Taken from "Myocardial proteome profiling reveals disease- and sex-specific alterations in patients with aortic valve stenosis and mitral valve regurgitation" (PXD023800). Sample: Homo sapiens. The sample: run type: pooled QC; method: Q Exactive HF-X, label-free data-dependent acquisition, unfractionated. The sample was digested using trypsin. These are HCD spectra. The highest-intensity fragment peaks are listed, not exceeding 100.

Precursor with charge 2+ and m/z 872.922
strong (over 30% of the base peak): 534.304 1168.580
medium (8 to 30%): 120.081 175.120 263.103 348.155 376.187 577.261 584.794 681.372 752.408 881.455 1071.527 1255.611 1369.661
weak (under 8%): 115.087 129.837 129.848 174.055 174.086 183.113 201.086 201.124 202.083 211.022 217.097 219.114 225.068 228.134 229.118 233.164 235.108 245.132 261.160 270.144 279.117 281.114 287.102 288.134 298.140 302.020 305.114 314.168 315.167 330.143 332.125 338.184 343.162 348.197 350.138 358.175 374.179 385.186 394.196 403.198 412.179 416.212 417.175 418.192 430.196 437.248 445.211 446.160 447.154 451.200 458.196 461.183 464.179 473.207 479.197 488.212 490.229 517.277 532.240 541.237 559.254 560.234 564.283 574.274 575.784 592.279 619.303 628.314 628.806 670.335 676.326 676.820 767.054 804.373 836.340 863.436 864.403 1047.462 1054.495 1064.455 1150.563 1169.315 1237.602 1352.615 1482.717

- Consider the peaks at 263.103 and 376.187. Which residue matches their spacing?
  The interval measures 113.084 and matches leucine or isoleucine (L/I), residue mass 113.084.

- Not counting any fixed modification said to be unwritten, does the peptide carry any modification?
  Yes. Modification(s): oxidation to kynurenine on W7.

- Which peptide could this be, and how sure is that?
  FDLNSPW(+3.99)EAFPVYR
Confidence: very likely

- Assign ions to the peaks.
  175.120  y(1) +R
338.184  y(2) +Y
437.248  y(3) +V
534.304  y(4) +P
681.372  y(5) +F
752.408  y(6) +A
881.455  y(7) +E
1071.527  y(8) +W(+3.99)
1168.580  y(9) +P
584.794  y(9)^2+
1255.611  y(10) +S
628.314  y(10)^2+
1369.661  y(11) +N
263.103  b(2) +FD
376.187  b(3) +L
490.229  b(4) +N
577.261  b(5) +S
1064.455  b(9)
517.277  y(4)-NH3
863.436  y(7)-H2O
1054.495  y(8)-NH3
1150.563  y(9)-H2O
575.784  y(9)-H2O^2+
1237.602  y(10)-H2O
619.303  y(10)-H2O^2+
1352.615  y(11)-NH3
676.326  y(11)-H2O^2+
676.820  y(11)-NH3^2+
358.175  b(3)-H2O
473.207  b(4)-NH3
559.254  b(5)-H2O
560.234  b(5)-NH3
235.108  a(2)
348.197  a(3)
174.086  NS-CO internal
201.086  EA internal
201.124  DL-CO internal
202.083  NS internal
219.114  AF internal
228.134  LN internal
229.118  DL internal
288.134  PW(+3.99) internal
315.167  LNS internal
330.143  EAF-H2O internal
343.162  DLN internal
348.155  EAF internal
417.175  PW(+3.99)E internal
430.196  DLNS internal
445.211  EAFP internal
488.212  PW(+3.99)EA internal
120.081  immonium F

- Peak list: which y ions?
  y1, y2, y3, y4, y5, y6, y7, y8, y9, y10 and y11.

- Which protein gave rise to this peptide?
  NADH dehydrogenase [ubiquinone] iron-sulfur protein 3, mitochondrial (NDUFS3, O75489), residues 233 to 246.

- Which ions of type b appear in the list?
  b2, b3, b4, b5 and b9.

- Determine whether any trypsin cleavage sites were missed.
  Count: 0.